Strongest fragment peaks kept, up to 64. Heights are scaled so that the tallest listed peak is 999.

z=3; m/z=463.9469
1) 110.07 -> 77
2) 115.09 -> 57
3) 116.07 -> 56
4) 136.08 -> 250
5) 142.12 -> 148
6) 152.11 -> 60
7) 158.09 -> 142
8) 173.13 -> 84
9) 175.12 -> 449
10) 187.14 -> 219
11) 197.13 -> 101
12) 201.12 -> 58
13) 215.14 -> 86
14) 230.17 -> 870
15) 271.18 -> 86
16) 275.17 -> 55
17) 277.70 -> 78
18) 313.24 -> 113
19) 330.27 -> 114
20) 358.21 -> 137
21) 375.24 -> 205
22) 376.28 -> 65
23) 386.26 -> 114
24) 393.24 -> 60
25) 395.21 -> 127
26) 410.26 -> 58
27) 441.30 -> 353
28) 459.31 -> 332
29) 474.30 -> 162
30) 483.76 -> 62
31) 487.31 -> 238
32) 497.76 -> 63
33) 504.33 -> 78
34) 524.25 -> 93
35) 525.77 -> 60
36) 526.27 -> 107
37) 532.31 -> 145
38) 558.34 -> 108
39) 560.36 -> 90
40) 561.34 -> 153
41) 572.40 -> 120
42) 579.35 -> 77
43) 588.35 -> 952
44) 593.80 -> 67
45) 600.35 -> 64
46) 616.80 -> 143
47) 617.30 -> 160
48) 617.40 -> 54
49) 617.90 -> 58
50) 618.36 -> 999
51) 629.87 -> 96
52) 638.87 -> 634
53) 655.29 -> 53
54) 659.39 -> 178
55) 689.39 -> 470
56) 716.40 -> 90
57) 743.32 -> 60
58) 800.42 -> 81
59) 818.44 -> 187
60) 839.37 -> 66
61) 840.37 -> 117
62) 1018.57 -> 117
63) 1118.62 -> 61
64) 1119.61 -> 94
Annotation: y1-NH3 158.09 | internal SL-CO 173.13 | y1 175.12 | a2 187.14 | b2-H2O 197.13 | internal SL 201.12 | b2 215.14 | tag ion 230.17 | y2-NH3 271.18 | b3-H2O++ 277.70 | y3-NH3 358.21 | y3 375.24 | internal TK(+229.16)-H2O 441.30 | internal TK(+229.16) 459.31 | y4 474.30 | internal K(+229.16)E 487.31 | internal K(+229.16)EA 558.34 | y5 561.34 | b3 572.40 | y9-H2O++ 579.35 | y9++ 588.35 | y6-H2O 600.35 | y6 618.36 | y10-H2O++ 629.87 | y10++ 638.87 | internal TK(+229.16)EA 659.39 | y7 689.39 | y8-H2O 800.42 | y8 818.44
Peptide: ITK(+229.16)EAGSVSLR
Match probability: 99%
Molecular formula: C57[13C]4H109N16[15N]O19 | Calculated monoisotopic mass: 1388.8190 Da | Error: -0.1 ppm | Intensity explained: 71% | Bonds covered: 9 of 10 | Protein: Spectrin alpha chain, non-erythrocytic 1 (SPTAN1, Q13813) | Neutral mass: 1388.819 Da | Order not fixed by the main ion series: S9-L10

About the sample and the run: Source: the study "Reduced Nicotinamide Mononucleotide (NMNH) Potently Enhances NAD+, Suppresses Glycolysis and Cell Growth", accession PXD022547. The specimen is from Homo sapiens. Sample details: material: cultured cells. Digestion was done with trypsin. Instrument = Orbitrap Fusion Lumos; fragmentation = HCD.